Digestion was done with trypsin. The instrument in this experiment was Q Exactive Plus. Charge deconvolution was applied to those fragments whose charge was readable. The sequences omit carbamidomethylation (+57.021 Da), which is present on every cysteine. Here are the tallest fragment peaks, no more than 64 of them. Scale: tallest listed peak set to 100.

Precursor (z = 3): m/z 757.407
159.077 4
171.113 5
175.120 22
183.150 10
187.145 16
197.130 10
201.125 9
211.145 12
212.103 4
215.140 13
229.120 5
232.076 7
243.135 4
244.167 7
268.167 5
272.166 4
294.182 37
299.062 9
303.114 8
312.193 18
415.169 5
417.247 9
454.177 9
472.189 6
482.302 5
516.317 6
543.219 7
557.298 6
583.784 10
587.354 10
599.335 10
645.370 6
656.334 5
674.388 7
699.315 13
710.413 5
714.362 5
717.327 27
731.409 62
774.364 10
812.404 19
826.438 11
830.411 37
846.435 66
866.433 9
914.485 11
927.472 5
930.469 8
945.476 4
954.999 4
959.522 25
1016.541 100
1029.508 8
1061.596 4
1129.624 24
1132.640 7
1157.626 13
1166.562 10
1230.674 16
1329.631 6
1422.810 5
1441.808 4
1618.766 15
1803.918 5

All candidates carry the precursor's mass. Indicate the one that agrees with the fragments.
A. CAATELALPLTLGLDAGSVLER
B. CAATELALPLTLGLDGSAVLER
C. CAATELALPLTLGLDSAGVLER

(B)

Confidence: 0.99
Ion assignments:
- y1, 175.120
- y3, 417.247
- y4, 516.317
- y5, 587.354
- y5++, 294.182
- y6, 674.388
- y7, 731.409
- y8, 846.435
- y9, 959.522
- y10, 1016.541
- y11, 1129.624
- y12, 1230.674
- b2, 232.076
- b3, 303.114
- b7, 717.327
- b8, 830.411
- b9, 927.472
- y14-H2O, 1422.810
- b7-H2O, 699.315
- b8-H2O, 812.404
- internal SA, 159.077
- internal LG, 171.113
- internal LP-CO, 183.150
- internal LT-CO, 187.145
- internal LT-H2O, 197.130
- internal LD-CO, 201.125
- internal LP, 211.145
- internal LT, 215.140
- internal LD, 229.120
- internal EL, 243.135
- internal PLT, 312.193
- internal PLTLG, 482.302